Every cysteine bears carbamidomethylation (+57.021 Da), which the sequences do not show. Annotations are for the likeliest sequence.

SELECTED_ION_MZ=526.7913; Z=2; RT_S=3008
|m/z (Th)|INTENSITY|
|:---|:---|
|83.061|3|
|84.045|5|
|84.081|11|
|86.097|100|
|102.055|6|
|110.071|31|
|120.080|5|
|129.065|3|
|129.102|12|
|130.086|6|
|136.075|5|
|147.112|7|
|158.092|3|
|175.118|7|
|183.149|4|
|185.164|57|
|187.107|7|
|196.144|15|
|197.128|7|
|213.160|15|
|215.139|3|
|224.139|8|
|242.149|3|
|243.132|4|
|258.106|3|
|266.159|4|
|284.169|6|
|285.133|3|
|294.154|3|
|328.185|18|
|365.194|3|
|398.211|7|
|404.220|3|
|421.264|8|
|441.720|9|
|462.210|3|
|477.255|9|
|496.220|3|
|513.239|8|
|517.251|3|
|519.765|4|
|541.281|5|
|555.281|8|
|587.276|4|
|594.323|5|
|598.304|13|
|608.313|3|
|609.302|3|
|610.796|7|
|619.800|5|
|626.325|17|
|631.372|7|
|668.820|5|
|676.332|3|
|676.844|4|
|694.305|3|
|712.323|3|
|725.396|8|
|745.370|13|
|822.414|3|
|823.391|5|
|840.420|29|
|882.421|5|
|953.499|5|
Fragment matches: 147.11 (y1), 284.17 (y2), 398.21 (y3), 513.24 (y4), 626.33 (y5), 725.40 (y6), 840.42 (y7), 953.50 (y8), 477.26 (y8^2), 213.16 (b2), 328.19 (b3), 129.10 (y1-18), 130.09 (y1-17), 266.16 (y2-18), 496.22 (y4-17), 608.31 (y5-18), 609.30 (y5-17), 822.41 (y7-18), 823.39 (y7-17), 185.16 (a2), 84.08 (immonium K-17), 86.10 (immonium L/I), 110.07 (immonium H)
Putative peptide: VLDVLDNHK - firm, 99%
PTMs: none | Formula: C46H77N13O15 | Mass error: +1.7 ppm | Cleavages seen: 8 of 8 | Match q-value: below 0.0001 | Protein match: General stress protein (BATR1942_20825, A0ABM5M4J8) | Location: 10-18 | Organism: Bacillus atrophaeus | Measured neutral mass: 1051.568 Da

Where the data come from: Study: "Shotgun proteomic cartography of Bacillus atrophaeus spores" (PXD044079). The specimen is from Bacillus atrophaeus ATCC 9372. Recorded for this sample: strain: ATCC 9372; material: spores; extract: SDS-PAGE single band, trypsin digest. Digestion was done with trypsin. Source instrument: Q Exactive HF.